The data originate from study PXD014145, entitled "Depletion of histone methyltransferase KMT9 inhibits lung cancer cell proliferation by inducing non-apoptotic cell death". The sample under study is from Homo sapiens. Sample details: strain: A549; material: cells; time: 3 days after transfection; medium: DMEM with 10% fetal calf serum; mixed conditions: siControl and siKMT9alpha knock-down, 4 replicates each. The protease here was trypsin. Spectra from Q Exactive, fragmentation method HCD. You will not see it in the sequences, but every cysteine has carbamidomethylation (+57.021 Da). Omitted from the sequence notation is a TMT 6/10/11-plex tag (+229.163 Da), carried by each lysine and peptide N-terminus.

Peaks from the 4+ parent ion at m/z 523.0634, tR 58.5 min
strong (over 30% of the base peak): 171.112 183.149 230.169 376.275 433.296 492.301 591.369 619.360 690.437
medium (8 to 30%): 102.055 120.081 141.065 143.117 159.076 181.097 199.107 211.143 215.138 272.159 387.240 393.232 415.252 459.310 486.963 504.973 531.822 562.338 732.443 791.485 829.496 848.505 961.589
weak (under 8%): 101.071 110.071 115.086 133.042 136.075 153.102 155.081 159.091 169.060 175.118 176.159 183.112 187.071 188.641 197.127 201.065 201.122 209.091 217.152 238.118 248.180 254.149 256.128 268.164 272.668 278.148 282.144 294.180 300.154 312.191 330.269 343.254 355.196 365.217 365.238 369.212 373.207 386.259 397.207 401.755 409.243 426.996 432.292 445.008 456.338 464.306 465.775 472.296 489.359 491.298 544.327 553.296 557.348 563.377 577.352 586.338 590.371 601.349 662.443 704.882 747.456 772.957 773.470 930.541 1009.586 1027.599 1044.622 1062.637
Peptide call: YVVVTGITPTPLGEGK - 99%
Modified residues: only the fixed ones; Molecular formula: C91[13C]8H163N19[15N]2O27; Error: +0.4 ppm; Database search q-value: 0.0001; Protein match: C-1-tetrahydrofolate synthase, cytoplasmic (MTHFD1, P11586); Taxon: Homo sapiens; Measured neutral mass: 2088.224 Da; Residues the ladder does not order: none
Annotated peaks: [(102.055, "immonium E"), (136.075, "immonium Y"), (141.065, "internal-TG-H2O"), (143.117, "internal-GI-CO"), (159.076, "internal-TG"), (169.060, "internal-GE-H2O"), (171.112, "internal-GI"), (181.097, "internal-TP-H2O"), (183.112, "internal-VT-H2O"), (183.149, "internal-PL-CO"), (187.071, "internal-GE"), (188.641, "y1++"), (197.127, "internal-IT-H2O"), (199.107, "internal-TP"), (201.122, "internal-VT"), (211.143, "internal-PL"), (215.138, "internal-IT"), (217.152, "y2++"), (230.169, "intact tag"), (254.149, "internal-TGI-H2O"), (268.164, "internal-PLG"), (272.159, "internal-TGI"), (272.668, "y3-H2O++"), (282.144, "internal-TPT-H2O"), (294.180, "internal-ITP-H2O"), (300.154, "internal-TPT"), (312.191, "internal-ITP"), (365.238, "a1+"), (369.212, "internal-GITP"), (373.207, "internal-TGIT"), (376.275, "y1+"), (393.232, "b1+"), (397.207, "internal-TPTP"), (409.243, "internal-PTPL"), (415.252, "y6++"), (433.296, "y2+"), (464.306, "a2+"), (465.775, "y7++"), (492.301, "b2+"), (544.327, "y3-H2O+"), (562.338, "y3+"), (563.377, "a3+"), (591.369, "b3+"), (601.349, "y4-H2O+"), (619.360, "y4+"), (662.443, "a4+"), (690.437, "b4+"), (732.443, "y5+"), (773.470, "b5-H2O+"), (791.485, "b5+"), (829.496, "y6+"), (848.505, "b6+"), (930.541, "y7+"), (961.589, "b7+"), (1009.586, "y8-H2O+"), (1027.599, "y8+"), (1044.622, "b8-H2O+"), (1062.637, "b8+")]